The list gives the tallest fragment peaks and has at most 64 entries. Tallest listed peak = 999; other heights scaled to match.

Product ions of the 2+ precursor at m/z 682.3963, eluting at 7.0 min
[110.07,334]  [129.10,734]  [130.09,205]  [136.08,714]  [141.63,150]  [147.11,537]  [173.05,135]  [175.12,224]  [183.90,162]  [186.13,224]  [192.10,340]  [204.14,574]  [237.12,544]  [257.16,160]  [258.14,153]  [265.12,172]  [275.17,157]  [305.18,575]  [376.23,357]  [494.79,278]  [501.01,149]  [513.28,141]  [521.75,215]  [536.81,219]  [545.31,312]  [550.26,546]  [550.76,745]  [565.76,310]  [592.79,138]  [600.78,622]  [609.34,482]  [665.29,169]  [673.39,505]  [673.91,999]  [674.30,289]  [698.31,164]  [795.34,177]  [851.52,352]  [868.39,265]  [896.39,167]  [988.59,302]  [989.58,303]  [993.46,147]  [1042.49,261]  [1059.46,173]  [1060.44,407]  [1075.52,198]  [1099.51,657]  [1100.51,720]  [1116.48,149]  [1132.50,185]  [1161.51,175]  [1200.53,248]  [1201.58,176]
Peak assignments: 147.11 = y1; 275.17 = y2; 376.23 = y3; 513.28 = y4; 851.52 = b8; 988.59 = b9; 494.79 = b9 2+; 545.31 = b10 2+; 609.34 = b11 2+; 129.10 = y1-H2O; 130.09 = y1-NH3; 257.16 = y2-H2O; 258.14 = y2-NH3; 536.81 = b10-NH3 2+; 673.39 = p-H2O 2+; 110.07 = immonium H; 989.58 = b9 isotope
Match: RPAQVVSIHTQK (0.90)
Modifications: none | Molecular formula: C59H102N20O17 | Matched intensity: 31% | Bond coverage: 4 of 11 | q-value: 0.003 | From protein: Cell division protein SepF (sepF, A0A8S0WHR4) | Protein positions: 42-53 | Neutral mass: 1362.778 Da

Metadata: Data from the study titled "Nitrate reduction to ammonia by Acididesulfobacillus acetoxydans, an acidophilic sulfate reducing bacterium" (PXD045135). Sampled organism(s): Acididesulfobacillus acetoxydans. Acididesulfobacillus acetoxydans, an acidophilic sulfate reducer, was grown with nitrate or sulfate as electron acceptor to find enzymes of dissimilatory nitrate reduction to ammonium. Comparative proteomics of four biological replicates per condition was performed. Sample conditions: strain: DSM 29876; material: cells; medium: anoxic basal medium with glycerol and yeast extract; time: mid-exponential phase; treatment: nitrate as electron acceptor (20 mM nitrate). The sample was digested using trypsin. Tandem mass spectra were obtained on Orbitrap Exploris 480 by means of HCD fragmentation.